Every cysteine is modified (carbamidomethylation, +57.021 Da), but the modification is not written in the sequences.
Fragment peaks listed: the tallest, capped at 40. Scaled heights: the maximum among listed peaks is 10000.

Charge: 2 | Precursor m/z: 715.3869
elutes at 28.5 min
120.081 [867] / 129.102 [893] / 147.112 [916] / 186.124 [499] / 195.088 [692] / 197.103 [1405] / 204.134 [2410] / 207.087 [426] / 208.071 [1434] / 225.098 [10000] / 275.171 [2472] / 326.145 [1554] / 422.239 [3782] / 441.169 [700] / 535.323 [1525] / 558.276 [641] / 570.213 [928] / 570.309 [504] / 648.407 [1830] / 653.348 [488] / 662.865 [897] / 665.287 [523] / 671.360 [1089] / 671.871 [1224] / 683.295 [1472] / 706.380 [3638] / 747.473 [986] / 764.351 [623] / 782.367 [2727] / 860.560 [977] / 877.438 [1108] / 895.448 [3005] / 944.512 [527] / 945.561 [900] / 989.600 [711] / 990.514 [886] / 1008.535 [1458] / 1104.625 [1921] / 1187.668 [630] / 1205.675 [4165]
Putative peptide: SHTDQ(+0.98)LVLIFAGK
ID confidence: very strong, 99%
PTMs: deamidation on Q5; Matched intensity: 90%; Cleavages seen: 12 of 12; Source protein: Ubiquilin-1 (UBQLN1, Q9UMX0); Protein positions: 71-83; Neutral mass: 1428.759 Da
Fragment ions:
120.081 [867] (immonium F) / 129.102 [893] (y1-H2O) / 147.112 [916] (y1) / 186.124 [499] (y2-H2O) / 195.088 [692] (?) / 197.103 [1405] (a2) / 204.134 [2410] (y2) / 207.087 [426] (b2-H2O) / 208.071 [1434] (?) / 225.098 [10000] (b2) / 275.171 [2472] (y3) / 326.145 [1554] (b3) / 422.239 [3782] (y4) / 441.169 [700] (b4) / 535.323 [1525] (y5) / 558.276 [641] (?) / 570.213 [928] (b5) / 570.309 [504] (?) / 648.407 [1830] (y6) / 653.348 [488] (?) / 662.865 [897] (y12-H2O(2+)) / 665.287 [523] (b6-H2O) / 671.360 [1089] (?) / 671.871 [1224] (y12(2+)) / 683.295 [1472] (b6) / 706.380 [3638] (precursor-H2O(2+)) / 747.473 [986] (y7) / 764.351 [623] (b7-H2O) / 782.367 [2727] (b7) / 860.560 [977] (y8) / 877.438 [1108] (b8-H2O) / 895.448 [3005] (b8) / 944.512 [527] (?) / 945.561 [900] (?) / 989.600 [711] (y9) / 990.514 [886] (b9-H2O) / 1008.535 [1458] (b9) / 1104.625 [1921] (y10) / 1187.668 [630] (y11-H2O) / 1205.675 [4165] (y11)

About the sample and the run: Species of origin: Homo sapiens. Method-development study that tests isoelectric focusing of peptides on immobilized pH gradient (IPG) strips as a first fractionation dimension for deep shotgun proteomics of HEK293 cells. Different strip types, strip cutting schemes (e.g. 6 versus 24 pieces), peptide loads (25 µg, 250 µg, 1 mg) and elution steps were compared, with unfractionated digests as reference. The sample: run type: fraction series; strain: HEK293; material: cells; fraction: 18. The protease used was trypsin. Note that fragmentation was by HCD.